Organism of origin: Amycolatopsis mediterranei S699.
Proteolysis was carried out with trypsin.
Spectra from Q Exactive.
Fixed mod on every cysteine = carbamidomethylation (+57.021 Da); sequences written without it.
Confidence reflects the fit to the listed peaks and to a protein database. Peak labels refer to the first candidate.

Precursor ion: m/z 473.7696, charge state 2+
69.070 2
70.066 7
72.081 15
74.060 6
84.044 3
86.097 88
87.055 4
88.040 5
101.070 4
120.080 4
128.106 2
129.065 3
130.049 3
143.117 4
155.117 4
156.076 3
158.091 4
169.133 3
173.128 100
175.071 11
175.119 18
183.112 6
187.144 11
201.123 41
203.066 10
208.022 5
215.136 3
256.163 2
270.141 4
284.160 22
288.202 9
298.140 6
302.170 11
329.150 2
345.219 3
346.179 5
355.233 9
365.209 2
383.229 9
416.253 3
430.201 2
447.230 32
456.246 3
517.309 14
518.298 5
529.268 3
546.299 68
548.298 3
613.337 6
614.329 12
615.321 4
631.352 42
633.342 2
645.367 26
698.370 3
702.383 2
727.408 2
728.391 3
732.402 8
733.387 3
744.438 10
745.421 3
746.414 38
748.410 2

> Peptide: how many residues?
9 residues long.

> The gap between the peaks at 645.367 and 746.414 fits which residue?
Gap 101.047: threonine (T), residue mass 101.048.

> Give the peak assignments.
y1 +R 175.119; y3 +NG 346.179; y4 +T 447.230; y5 +V 546.299; y6 +V 645.367; y7 +T 746.414; b2 +SL 201.123; b3 +T 302.170; y1-NH3 158.091; y4-NH3 430.201; y5-NH3 529.268; b2-H2O 183.112; b3-H2O 284.160; b4-H2O 383.229; b7-NH3 698.370; a2 173.128; imm V 72.081; imm T 74.060; imm L/I 86.097; imm N 87.055

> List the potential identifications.
SLTVVTNGR
Chance of being right: 0.99

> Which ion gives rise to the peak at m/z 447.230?
m/z 447.230 corresponds to y4, i.e. the last 4 residues (TNGR), charge 1+.

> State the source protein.
Coenzyme F420-dependent N5,N10-methenyltetrahydromethanopterin reductase (RAM_30115, A0A9R0P1C6), residues 83 to 91.

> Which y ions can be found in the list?
y1, y3, y4, y5, y6 and y7.